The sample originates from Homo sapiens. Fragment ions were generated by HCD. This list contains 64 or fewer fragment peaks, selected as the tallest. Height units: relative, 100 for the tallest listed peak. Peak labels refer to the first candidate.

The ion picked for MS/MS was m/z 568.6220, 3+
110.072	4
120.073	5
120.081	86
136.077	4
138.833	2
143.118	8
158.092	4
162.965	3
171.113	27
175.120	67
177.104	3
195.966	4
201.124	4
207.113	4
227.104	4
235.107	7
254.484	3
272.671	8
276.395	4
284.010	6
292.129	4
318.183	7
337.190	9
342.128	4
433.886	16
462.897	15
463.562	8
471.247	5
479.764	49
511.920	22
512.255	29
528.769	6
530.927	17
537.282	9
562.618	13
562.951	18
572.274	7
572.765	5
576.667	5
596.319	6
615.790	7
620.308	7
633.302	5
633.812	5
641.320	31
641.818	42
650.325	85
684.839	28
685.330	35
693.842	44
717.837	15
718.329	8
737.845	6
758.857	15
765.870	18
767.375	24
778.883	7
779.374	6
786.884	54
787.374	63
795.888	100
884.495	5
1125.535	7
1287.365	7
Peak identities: 795.888 [y13(2+)], 120.081 [imm(F)], 650.325 [y10(2+)], 175.120 [y1], 787.374 [y13-17(2+)], 786.884 [y13-18(2+)], 479.764 [y7(2+)], 693.842 [y11(2+)], 641.818 [y10-17(2+)], 685.330 [y11-17(2+)], 641.320 [y10-18(2+)], 512.255 [y12(3+)+i], 684.839 [y11-18(2+)], 171.113 [b2], 767.375 [y12(2+)], 511.920 [y12(3+)], 562.951 [precursor-17(3+)], 530.927 [y13(3+)], 462.897 [y11(3+)], 758.857 [y12-17(2+)], 562.618 [precursor-18(3+)], 337.190 [y5(2+)], 537.282 [y8(2+)], 272.671 [y4(2+)], 143.118 [a2], 235.107 [FS internal], 318.183 [b3], 528.769 [y8-17(2+)], 471.247 [y7-17(2+)], 342.128 [PED internal], 292.129 [GFS internal], 158.092 [y1-17], 207.113 [FS-28 internal], 227.104 [PE internal]
Top hit: LGFSPEDREENVRR
Chance of being right: 0.99
Formula: C71H114N24O25 | Calculated monoisotopic mass: 1702.8387 Da | Intensity explained: 83% | Source protein: Bifunctional 3'-phosphoadenosine 5'-phosphosulfate synthase 1 (PAPSS1, O43252) | Protein's organism: Homo sapiens | Order not shown by the fragments: P5-E6, R8-E9, N11-R13